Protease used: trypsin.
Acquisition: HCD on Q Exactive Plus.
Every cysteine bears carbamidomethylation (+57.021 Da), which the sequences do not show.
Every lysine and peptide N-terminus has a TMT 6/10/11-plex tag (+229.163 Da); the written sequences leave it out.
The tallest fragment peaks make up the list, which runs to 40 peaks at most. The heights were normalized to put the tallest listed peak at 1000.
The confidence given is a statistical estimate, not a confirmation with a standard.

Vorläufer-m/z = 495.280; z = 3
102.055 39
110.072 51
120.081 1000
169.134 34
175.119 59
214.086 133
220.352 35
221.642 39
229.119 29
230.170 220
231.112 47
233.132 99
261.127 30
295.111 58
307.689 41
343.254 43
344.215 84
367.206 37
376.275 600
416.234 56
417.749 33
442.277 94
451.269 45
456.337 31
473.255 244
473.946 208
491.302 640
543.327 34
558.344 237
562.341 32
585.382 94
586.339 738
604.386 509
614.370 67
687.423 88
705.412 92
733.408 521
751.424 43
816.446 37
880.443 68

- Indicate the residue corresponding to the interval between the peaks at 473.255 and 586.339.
  They sit 113.084 apart, and that matches leucine or isoleucine (L/I) (residue mass 113.084).

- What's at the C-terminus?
  K, that is, lysine.

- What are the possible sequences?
  * GEGLFM(ox)LDK | near certain, 99%

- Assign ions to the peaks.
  [(120.081, "Imm-F"), (586.339, "b4"), (491.302, "y2"), (376.275, "y1"), (733.408, "b5"), (604.386, "y3"), (473.255, "b3"), (558.344, "a4"), (230.170, "whole tag"), (473.946, "p-CH4SO³⁺"), (233.132, "M(ox)L-CO internal"), (705.412, "a5"), (687.423, "y4-CH4SO"), (880.443, "b6"), (295.111, "FM(ox) internal"), (416.234, "b2"), (751.424, "y4"), (102.055, "Imm-E"), (816.446, "b6-CH4SO"), (367.206, "y4-H2O²⁺"), (261.127, "M(ox)L internal"), (229.119, "LD internal")]

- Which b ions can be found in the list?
  b2, b3, b4, b5 and b6.

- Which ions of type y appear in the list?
  y1, y2, y3 and y4.

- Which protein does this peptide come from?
  Ferritin (DQK91_21465, A0A6P1ZDQ8), residues 148 to 156.

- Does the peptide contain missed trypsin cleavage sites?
  It has none.